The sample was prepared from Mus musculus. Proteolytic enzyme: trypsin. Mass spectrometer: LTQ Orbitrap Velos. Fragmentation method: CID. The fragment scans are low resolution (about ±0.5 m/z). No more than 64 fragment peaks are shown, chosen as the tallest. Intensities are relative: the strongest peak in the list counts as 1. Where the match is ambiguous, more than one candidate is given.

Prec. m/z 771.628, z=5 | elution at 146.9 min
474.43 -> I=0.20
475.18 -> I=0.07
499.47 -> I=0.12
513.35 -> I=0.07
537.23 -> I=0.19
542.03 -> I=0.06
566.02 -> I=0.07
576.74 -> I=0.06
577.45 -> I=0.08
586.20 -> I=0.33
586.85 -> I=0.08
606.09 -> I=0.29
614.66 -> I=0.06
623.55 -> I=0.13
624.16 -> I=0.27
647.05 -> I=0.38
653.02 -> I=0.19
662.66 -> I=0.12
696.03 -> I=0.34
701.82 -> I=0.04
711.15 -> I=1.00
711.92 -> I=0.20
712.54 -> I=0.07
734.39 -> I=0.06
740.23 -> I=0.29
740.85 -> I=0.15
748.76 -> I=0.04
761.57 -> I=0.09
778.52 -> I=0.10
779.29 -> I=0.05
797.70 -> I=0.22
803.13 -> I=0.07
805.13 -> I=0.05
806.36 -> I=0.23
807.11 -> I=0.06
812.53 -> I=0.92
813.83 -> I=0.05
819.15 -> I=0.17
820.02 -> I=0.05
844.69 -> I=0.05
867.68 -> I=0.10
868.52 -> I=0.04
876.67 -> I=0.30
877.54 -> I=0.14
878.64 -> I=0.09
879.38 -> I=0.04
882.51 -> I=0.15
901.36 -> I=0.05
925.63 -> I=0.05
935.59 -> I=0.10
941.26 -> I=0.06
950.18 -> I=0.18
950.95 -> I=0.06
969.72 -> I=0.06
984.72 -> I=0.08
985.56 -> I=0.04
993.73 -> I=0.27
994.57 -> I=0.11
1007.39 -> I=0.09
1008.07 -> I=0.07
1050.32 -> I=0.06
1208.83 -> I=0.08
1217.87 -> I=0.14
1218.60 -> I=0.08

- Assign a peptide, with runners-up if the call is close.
  1. (+229.16)-EDLGK(+229.16)EIHDLFLSFDDTPLGAASLAQVHK(+229.16), probability 99%

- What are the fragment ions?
  474.43 (b2) | 513.35 (y2) | 542.03 (y8(2+)) | 566.02 (b6(2+)) | 577.45 (y9(2+)) | 606.09 (y10(2+)) | 662.66 (y11(2+)) | 711.15 (y12(2+)) | 748.76 (b9(2+)) | 761.57 (y13(2+)) | 805.13 (b10(2+)) | 812.53 (b17(3+)) | 819.15 (y14(2+)) | 876.67 (y15(2+)) | 882.51 (b19(3+)) | 950.18 (y16(2+)) | 993.73 (y17(2+) or y7-18) | 1050.32 (y18(2+)) | 1208.83 (b17-18(2+)) | 1217.87 (b17(2+))

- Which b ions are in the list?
  b2, b6, b9, b10, b17 and b19.